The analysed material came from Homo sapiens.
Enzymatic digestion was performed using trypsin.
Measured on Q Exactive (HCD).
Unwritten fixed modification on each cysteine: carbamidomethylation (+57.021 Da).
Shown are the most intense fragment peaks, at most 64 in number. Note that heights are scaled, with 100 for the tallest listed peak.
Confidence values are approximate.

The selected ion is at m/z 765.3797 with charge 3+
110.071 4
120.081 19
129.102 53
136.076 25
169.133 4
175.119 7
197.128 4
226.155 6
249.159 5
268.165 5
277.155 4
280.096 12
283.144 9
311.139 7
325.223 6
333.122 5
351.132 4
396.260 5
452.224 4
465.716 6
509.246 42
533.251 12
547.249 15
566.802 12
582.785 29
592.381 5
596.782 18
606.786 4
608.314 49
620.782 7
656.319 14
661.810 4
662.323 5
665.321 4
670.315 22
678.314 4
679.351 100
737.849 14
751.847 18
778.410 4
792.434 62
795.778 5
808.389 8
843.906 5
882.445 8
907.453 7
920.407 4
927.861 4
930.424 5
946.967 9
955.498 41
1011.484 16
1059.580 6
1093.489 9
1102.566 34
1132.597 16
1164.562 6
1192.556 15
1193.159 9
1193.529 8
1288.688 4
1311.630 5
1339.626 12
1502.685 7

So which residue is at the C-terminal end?
Arginine [R].

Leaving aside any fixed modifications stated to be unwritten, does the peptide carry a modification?
No, there is none to report.

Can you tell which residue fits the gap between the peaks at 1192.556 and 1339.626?
A difference of 147.070 is observed; it matches phenylalanine (F), residue mass 147.068.

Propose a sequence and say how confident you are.
GSKEEQRDYVFYLAVGNYR
Reliability: 99%

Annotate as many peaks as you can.
175.119 -> y1 | 452.224 -> y3 | 509.246 -> y4 | 608.314 -> y5 | 679.351 -> y6 | 792.434 -> y7 | 955.498 -> y8 | 1102.566 -> y9 | 882.445 -> y14++ | 946.967 -> y15++ | 1011.484 -> y16++ | 930.424 -> b8 | 465.716 -> b8++ | 1093.489 -> b9 | 547.249 -> b9++ | 1192.556 -> b10 | 596.782 -> b10++ | 1339.626 -> b11 | 670.315 -> b11++ | 1502.685 -> b12 | 751.847 -> b12++ | 808.389 -> b13++ | 843.906 -> b14++ | 662.323 -> y6-NH3 | 1164.562 -> a10 | 1311.630 -> a11 | 249.159 -> internal-YL-CO | 277.155 -> internal-YL | 283.144 -> internal-FY-CO | 311.139 -> internal-FY | 120.081 -> imm. F | 136.076 -> imm. Y

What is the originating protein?
Mitochondrial fission 1 protein (FIS1, Q9Y3D6), residues 65 to 83.